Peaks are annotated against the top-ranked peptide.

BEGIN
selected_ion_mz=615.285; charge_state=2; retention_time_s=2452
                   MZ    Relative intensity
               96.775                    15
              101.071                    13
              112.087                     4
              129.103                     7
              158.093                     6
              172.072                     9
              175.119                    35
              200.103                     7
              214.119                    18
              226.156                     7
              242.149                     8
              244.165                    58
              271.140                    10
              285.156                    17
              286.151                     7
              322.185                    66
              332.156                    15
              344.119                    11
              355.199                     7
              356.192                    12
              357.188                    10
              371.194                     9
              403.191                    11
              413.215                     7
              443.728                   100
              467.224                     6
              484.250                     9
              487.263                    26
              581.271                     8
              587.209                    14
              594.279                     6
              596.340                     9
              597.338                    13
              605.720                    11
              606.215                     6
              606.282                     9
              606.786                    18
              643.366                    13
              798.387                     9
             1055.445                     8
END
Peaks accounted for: 175.119 = y1 | 487.263 = y5 | 643.366 = y6 | 322.185 = y6++ | 443.728 = y9++ | 172.072 = b2 | 344.119 = b4 | 587.209 = b7 | 1055.445 = b12 | 158.093 = y1-NH3 | 286.151 = y3-NH3 | 798.387 = y8-NH3 | 606.282 = prec-H2O++ | 112.087 = imm(R-NH3)
Suggested sequence: (+57.02)-GGGDAGDRPSGAR
Estimated confidence: doubtful
Lower-ranked matches: GGGD(+57.02)AGDRPSGAR, doubtful

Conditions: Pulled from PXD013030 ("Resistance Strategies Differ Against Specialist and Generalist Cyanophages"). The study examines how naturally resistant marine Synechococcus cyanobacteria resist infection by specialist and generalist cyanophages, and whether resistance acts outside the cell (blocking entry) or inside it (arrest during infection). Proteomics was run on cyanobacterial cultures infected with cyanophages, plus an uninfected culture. Conditions of this sample: organism: Synechococcus; treatment: cyanophage infection. Digestion enzyme: trypsin. Spectra were acquired by HCD fragmentation; the instrument was Q Exactive.